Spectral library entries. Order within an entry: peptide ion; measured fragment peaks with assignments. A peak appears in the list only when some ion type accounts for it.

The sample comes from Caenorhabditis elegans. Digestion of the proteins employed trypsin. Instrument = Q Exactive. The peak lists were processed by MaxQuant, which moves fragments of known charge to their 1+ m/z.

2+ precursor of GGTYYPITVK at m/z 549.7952
147.113 189 y1
159.076 35 int GT
173.128 17 int TV-CO
183.149 76 int PI-CO
188.103 34 a3
198.087 103 b3-H2O
201.123 28 int TV
211.144 68 int PI
216.098 125 b3
237.123 172 int TY-CO
246.181 100 y2
247.107 90 int TY-H2O
265.119 50 int TY
279.186 29 y5++
294.181 126 int PIT-H2O
299.139 115 int YY-CO
312.191 183 int PIT
327.133 30 int YY
347.228 330 y3
351.167 44 a4
361.150 108 b4-H2O
374.205 16 int YPI
379.159 13 b4
411.260 69 int PITV
460.313 47 y4
475.254 55 int YPIT
524.211 71 b5-H2O
539.353 35 y5-H2O
557.365 999 y5
621.265 14 b6-H2O
720.428 728 y6
835.401 10 b8-H2O
883.491 226 y7
966.533 71 y8-H2O
1023.552 78 y9-H2O
Confidence: 99%